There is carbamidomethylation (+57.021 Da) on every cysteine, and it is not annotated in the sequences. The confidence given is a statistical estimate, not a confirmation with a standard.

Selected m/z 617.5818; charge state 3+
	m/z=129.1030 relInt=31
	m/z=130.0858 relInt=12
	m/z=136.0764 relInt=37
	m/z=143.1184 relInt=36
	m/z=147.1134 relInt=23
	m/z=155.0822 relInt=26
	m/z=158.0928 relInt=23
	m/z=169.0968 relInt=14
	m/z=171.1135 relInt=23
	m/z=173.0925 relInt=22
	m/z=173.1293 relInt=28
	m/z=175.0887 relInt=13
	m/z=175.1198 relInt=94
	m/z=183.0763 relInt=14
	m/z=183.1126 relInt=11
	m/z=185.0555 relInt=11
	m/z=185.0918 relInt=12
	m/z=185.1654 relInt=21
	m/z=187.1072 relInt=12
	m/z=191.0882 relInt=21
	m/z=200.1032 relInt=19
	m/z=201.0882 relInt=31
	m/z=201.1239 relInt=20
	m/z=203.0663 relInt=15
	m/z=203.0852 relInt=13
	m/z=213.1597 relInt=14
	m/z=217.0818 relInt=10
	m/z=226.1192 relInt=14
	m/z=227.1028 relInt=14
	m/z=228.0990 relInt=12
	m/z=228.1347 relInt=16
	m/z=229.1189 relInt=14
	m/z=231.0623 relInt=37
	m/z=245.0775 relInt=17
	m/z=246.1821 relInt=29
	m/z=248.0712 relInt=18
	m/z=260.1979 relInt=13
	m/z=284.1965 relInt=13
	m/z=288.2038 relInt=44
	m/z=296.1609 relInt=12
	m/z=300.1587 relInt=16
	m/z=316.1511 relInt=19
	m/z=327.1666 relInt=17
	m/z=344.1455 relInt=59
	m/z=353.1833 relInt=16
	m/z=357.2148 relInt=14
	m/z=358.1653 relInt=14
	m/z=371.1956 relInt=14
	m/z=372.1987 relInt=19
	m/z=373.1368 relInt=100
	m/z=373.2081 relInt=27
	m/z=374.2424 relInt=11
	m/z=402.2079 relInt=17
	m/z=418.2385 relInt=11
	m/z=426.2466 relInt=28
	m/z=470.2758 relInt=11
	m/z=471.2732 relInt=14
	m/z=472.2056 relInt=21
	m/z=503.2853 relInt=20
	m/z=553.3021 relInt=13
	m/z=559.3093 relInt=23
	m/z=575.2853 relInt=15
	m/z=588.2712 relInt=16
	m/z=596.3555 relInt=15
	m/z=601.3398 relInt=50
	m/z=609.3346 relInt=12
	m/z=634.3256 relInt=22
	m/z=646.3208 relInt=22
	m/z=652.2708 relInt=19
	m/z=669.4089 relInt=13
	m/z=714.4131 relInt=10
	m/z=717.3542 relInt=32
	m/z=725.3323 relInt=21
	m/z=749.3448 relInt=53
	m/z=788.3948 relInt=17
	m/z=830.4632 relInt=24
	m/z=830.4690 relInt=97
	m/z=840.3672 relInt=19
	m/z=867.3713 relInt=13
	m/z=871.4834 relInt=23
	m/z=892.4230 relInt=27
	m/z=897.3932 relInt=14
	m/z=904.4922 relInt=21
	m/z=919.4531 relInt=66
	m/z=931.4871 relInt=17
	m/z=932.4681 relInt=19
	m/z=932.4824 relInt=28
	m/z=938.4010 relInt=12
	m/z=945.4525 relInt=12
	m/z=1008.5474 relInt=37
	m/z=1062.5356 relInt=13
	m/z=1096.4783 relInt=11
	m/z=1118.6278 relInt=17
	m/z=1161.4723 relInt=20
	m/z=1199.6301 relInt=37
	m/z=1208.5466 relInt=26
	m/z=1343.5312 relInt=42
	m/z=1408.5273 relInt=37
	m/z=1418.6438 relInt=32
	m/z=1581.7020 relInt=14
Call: DDLVSCAEGN[+0.9840]HADSGM[+15.9949]R [very low, 25%]
Measured neutral mass: 1849.724 Da
Peak annotations:
m/z 158.09: y1-NH3
m/z 175.12: y1
m/z 203.07: a2
m/z 231.06: b2
m/z 316.15: a3
m/z 344.15: b3
m/z 652.27: y6
m/z 725.33: y7-CH4SO
m/z 840.37: y8-CH4SO
m/z 1161.47: y11
m/z 1408.53: y13

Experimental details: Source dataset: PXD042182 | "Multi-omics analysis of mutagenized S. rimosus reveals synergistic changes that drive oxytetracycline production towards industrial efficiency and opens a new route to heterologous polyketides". The analysed material came from Streptomyces rimosus subsp. rimosus. Digested with trypsin. Source instrument: Q Exactive HF. The software merged each recognised isotope cluster into one peak at charge 1.